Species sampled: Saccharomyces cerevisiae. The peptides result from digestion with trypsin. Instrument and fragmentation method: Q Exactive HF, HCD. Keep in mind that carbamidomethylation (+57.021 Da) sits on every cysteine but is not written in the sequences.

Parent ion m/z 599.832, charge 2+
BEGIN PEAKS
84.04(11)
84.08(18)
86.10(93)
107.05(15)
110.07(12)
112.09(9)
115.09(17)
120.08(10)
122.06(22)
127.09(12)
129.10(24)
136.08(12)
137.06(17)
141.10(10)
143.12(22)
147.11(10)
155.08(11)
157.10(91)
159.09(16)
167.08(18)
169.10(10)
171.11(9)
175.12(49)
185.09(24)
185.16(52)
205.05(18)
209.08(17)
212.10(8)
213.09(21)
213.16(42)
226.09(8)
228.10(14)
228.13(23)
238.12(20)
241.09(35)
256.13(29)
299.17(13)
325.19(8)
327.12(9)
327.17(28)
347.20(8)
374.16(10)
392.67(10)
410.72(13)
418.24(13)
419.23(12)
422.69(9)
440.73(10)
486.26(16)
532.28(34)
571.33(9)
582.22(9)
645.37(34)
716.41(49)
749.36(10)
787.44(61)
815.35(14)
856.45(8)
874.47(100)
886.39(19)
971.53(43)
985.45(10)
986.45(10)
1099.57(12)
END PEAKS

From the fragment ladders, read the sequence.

The precursor has m/z 599.832 and charge 2+, which gives a neutral mass of 1197.649 Da.

y ions: C-terminus first, starting mass water plus a proton (19.018):
y1 175.12: +156.10 = R
y3 347.20: +172.08 = a gap, perhaps A + T
y4 418.24: +71.04 = A
y5 532.28: +114.04 = N
y6 645.37: +113.09 = L/I
y7 716.41: +71.04 = A
y8 787.44: +71.03 = A
y9 874.47: +87.03 = S
y10 971.53: +97.06 = P
Last y ion to MH+: 227.13 = a gap, perhaps A + R, or L/I + N, or Q + V

From the N-terminus, the b series, with one proton (1.007) as its origin:
b 157.10: +156.09 = a gap, perhaps R, or G + V
b 228.13: +71.03 = A
b 325.19: +97.06 = P

Together the steps give [gap 156.09]APSAALNA[gap 172.08]R, with each open stretch written as its mass. I and L are not distinguished.

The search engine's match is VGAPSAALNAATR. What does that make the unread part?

156.09: VG, 156.090 by calculation
172.08: AT, 172.085 by calculation
Its calculated mass is 1197.647 Da, and the precursor gives 1197.649.

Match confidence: 0.99
Identified fragments:
86.10	Imm-L/I
112.09	Imm-R-NH3
129.10	a2
141.10	int(AP-CO)
157.10	b2
167.08	int(PS-H2O)
169.10	int(AP)
175.12	y1
185.09	int(PS)
228.13	b3
238.12	int(APS-H2O)
256.13	int(APS)
299.17	int(ALN)
325.19	b4
327.17	int(APSA)
347.20	y3
418.24	y4
486.26	y10^2
532.28	y5
645.37	y6
716.41	y7
787.44	y8
874.47	y9
971.53	y10